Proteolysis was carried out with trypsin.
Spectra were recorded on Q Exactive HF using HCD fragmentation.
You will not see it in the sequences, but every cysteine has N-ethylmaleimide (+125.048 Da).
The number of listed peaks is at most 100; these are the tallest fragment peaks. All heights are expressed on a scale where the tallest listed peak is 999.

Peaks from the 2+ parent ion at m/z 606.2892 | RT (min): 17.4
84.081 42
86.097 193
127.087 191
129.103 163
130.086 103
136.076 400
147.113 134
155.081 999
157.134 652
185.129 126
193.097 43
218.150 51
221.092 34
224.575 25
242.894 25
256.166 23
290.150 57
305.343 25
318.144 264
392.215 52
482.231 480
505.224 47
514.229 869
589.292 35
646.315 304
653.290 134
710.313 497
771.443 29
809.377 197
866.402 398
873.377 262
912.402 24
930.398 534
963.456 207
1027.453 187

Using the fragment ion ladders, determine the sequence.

The precursor at m/z 606.2892, charge 2+, has a neutral mass of 1210.564 Da.

Stepping through the y ions from the C-terminus, beginning from water plus a proton (19.018):
y1 147.113: +128.095 = K
y2 218.150: +71.037 = A
y4 392.215: +174.065 = a gap consistent with S + S
y 653.290: +261.075 = perhaps M(+15.99) + N (order unknown)
y 710.313: +57.023 = G
y 873.377: +163.064 = Y
y 930.398: +57.021 = G
y 1027.453: +97.055 = P
The last y ion falls 184.12 short of MH+, which corresponds to perhaps A + L/I (order unknown)

Sequence with mass gaps: [gap 184.12]PGYG[gap 261.075][gap 174.065]AK.

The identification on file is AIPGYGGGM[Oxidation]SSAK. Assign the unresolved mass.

- AI: calculated 184.121, observed 184.12
- GGM[Oxidation]: calculated 261.078, observed 261.075
- SS: calculated 174.064, observed 174.065
The whole peptide comes to 1210.565 Da, against 1210.564 measured.

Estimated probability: 99%
Matched peaks:
84.081  immonium K-NH3
86.097  immonium L/I
127.087  int PG-CO
129.103  y1-H2O
130.086  y1-NH3
136.076  immonium Y
147.113  y1
155.081  int PG
157.134  a2
185.129  b2
193.097  int GY-CO
218.150  y2
221.092  int GY
318.144  y7-H2O 2+
392.215  y4
482.231  y11-CH4SO 2+
505.224  y11-H2O 2+
514.229  y11 2+
589.292  y7-CH4SO
646.315  y8-CH4SO
653.290  y7
710.313  y8
809.377  y9-CH4SO
866.402  y10-CH4SO
873.377  y9
930.398  y10
963.456  y11-CH4SO
1027.453  y11